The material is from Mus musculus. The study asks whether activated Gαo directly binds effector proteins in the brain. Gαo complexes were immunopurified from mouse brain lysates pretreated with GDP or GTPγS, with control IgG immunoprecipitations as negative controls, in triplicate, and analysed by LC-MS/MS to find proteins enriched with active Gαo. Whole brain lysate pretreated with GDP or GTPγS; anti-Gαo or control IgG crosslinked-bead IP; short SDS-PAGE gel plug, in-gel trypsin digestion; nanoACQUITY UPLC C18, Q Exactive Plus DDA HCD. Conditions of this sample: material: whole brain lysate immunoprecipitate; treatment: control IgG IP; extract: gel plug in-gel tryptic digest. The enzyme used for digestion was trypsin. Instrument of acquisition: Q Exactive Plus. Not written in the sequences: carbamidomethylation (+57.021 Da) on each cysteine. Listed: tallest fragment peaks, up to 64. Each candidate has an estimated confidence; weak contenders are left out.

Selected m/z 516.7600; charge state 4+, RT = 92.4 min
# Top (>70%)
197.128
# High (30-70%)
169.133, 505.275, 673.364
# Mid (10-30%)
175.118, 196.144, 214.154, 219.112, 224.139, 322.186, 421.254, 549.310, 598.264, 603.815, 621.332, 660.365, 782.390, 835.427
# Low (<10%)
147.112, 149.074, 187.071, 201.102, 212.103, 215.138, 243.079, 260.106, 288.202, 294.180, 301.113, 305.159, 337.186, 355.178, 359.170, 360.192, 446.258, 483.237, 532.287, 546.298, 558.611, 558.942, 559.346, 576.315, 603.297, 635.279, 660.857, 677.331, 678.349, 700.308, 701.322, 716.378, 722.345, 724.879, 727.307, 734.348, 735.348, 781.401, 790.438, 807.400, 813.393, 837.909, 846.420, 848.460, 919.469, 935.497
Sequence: QLMQDELDRKEEQVFR
Match probability: 99%
Also possible: none close
Formula: C87H142N26O30S
Monoisotopic mass: 2063.0106 Da
Precursor mass error: +0.1 ppm
Explained intensity: 33%
Species: Mus musculus
Measured neutral mass: 2063.011 Da
Assigned peaks: y1 = 175.118; a2 = 214.154; b2-H2O = 224.139; y2-NH3 = 305.159; y2 = 322.186; b3-H2O = 355.178; y3 = 421.254; b4-H2O = 483.237; y4-NH3 = 532.287; y8²⁺ = 546.298; y4 = 549.310; b5-H2O = 598.264; y9²⁺ = 603.815; y10²⁺ = 660.365; y5 = 678.349; y11²⁺ = 724.879; b6-H2O = 727.307; y12²⁺ = 782.390; y6 = 807.400; b13-H2O²⁺ = 813.393; y13-NH3²⁺ = 837.909; y13²⁺ = 846.420; y7 = 935.497